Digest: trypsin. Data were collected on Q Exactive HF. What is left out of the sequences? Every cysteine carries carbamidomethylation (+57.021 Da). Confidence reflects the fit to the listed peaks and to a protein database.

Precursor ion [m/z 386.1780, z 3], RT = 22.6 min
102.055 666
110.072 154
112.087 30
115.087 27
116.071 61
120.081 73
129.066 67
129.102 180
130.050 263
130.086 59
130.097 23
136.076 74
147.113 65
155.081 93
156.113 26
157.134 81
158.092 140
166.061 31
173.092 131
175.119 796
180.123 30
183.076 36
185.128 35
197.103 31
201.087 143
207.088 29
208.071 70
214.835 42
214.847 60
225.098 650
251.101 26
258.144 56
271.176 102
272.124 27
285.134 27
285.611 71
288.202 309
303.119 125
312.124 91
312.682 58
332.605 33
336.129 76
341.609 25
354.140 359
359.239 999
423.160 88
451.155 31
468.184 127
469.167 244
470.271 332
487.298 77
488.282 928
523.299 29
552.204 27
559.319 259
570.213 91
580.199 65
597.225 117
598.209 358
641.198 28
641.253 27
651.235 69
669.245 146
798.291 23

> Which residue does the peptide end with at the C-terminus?
R (arginine).

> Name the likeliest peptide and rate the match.
SHEN[+0.9840]EAEALR [good, 95%]

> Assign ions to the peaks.
102.055: immonium E | 110.072: immonium H | 112.087: immonium R-NH3 | 157.134: internal AL-CO | 158.092: y1-NH3 | 173.092: internal EA-CO | 175.119: y1 | 180.123: y3^2 | 183.076: internal EA-H2O | 185.128: internal AL | 197.103: a2 | 201.087: internal EA | 207.088: b2-H2O | 225.098: b2 | 271.176: y2-NH3 | 272.124: internal AEA | 288.202: y2 | 336.129: b3-H2O | 354.140: b3 | 359.239: y3 | 451.155: b4-H2O | 469.167: b4 | 470.271: y4-H2O | 488.282: y4 | 559.319: y5 | 570.213: a5 | 580.199: b5-H2O | 598.209: b5 | 641.253: a6 | 651.235: b6-H2O | 669.245: b6 | 798.291: b7

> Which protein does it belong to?
Unconventional myosin-Va (Myo5a, Q99104), residues 1332 to 1341.

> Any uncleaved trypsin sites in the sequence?
No, none.